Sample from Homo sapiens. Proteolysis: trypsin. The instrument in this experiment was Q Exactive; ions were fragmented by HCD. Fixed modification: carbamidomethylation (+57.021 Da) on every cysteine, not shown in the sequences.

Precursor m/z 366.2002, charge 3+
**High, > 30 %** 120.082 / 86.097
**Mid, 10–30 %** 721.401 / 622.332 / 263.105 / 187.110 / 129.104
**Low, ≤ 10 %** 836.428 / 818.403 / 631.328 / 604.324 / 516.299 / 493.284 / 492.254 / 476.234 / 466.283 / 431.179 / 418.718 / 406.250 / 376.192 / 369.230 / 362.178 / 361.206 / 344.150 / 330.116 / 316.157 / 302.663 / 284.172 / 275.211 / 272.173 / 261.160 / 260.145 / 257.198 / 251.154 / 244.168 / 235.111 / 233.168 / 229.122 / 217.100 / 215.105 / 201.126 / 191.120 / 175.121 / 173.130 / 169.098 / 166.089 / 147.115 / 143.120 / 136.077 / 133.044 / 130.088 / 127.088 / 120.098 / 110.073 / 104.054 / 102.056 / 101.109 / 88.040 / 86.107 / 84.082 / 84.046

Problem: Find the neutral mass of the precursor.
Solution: Neutral mass = 3 × (m/z − 1.00728) = 1095.579 Da.

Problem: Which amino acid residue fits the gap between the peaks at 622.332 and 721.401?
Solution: Between the peaks lies a gap of 99.069, matching valine (V), for which the residue mass is 99.068.

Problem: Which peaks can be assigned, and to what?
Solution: 147.115 y1 +K | 275.211 y2 +K | 406.250 y3 +M | 493.284 y4 +S | 622.332 y5 +E | 721.401 y6 +V | 361.206 y6++ | 836.428 y7 +D | 418.718 y7++ | 492.254 y8++ +F | 261.160 b2 +IF | 376.192 b3 +D | 129.104 y1-H2O | 130.088 y1-NH3 | 257.198 y2-H2O | 604.324 y5-H2O | 302.663 y5-H2O++ | 233.168 a2 | 187.110 internal DV-CO | 201.126 internal VE-CO | 215.105 internal DV | 229.122 internal VE | 235.111 internal FD-CO | 260.145 internal MK | 263.105 internal FD | 316.157 internal VES | 344.150 internal DVE | 362.178 internal FDV | 431.179 internal DVES | 84.046 immonium E-H2O | 84.082 immonium K-NH3 | 86.097 immonium L/I | 88.040 immonium D | 101.109 immonium K | 102.056 immonium E | 104.054 immonium M | 120.082 immonium F

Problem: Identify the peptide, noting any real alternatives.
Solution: IFDVESMKK [confident, 99%]

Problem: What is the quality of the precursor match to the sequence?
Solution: Since the calculated m/z is 366.1951, the error works out to +14.0 ppm.

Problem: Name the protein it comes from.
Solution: Poly [ADP-ribose] polymerase 1 (PARP1, P09874), residues 676 to 684.